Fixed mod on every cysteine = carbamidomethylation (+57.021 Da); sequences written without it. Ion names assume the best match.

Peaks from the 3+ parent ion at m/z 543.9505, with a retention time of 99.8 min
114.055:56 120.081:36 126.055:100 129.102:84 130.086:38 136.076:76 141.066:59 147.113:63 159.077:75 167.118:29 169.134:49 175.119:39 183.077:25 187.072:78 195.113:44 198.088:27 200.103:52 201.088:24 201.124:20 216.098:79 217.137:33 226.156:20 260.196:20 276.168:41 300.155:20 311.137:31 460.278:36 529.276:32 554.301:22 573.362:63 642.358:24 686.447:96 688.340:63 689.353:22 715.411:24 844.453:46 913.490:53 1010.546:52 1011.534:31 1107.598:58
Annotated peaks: 114.055 [b1], 175.119 [y1], 183.077 [b2-H2O], 201.088 [b2], 276.168 [y2], 311.137 [b3-H2O], 554.301 [y9^2+], 642.358 [y11-H2O^2+], 688.340 [y5], 913.490 [y7], 1010.546 [y8], 1107.598 [y9]
Plausible peptides:
1. (+42.01)-ASQPPPPPKPWETR, probability 0.99
Modifications: acetylation on the N-terminus
Monoisotopic mass: 1628.8311 Da
Explained intensity: 27%
Backbone bonds with an ion: 8 of 13
Organism: Homo sapiens
Precursor neutral mass: 1628.830 Da

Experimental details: The specimen is from Homo sapiens. Sample details: material: cell line; strain: CAOV3. Protein cleavage by trypsin. Tandem mass spectra were obtained by HCD.